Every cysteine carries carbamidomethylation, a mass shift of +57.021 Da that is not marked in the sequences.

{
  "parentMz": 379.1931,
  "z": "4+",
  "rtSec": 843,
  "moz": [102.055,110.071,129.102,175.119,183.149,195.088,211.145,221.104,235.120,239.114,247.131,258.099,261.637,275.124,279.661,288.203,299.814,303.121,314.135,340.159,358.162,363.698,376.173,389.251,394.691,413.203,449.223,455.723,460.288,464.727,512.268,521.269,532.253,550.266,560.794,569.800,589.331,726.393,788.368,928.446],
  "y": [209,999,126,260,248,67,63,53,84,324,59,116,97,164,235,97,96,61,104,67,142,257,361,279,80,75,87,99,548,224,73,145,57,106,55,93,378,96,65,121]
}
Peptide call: THHPISDHEATLR (confidence 0.50); alternatively THHPLSDHEATLR (confidence 0.50)
Neutral mass: 1512.743 Da
Peak labels under the best match: 175.119 y_1, 288.203 y_2, 389.251 y_3, 460.288 y_4, 589.331 y_5, 726.393 y_6, 363.698 y_6++, 928.446 y_8, 464.727 y_8++, 521.269 y_9++, 569.800 y_10++, 239.114 b_2, 376.173 b_3, 788.368 b_7, 394.691 b_7++, 455.723 y_8-H2O++, 512.268 y_9-H2O++, 560.794 y_10-H2O++, 221.104 b_2-H2O, 358.162 b_3-H2O, 183.149 int. PI-CO, 211.145 int. PI, 235.120 int. HP, 247.131 int. HH-CO, 275.124 int. HH, 413.203 int. PISD, 550.266 int. PISDH, 102.055 immonium E, 110.071 immonium H

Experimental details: Mass spectrometer: Orbitrap Fusion ETD. Fragmentation method: HCD. Sample: chemically synthesised peptides.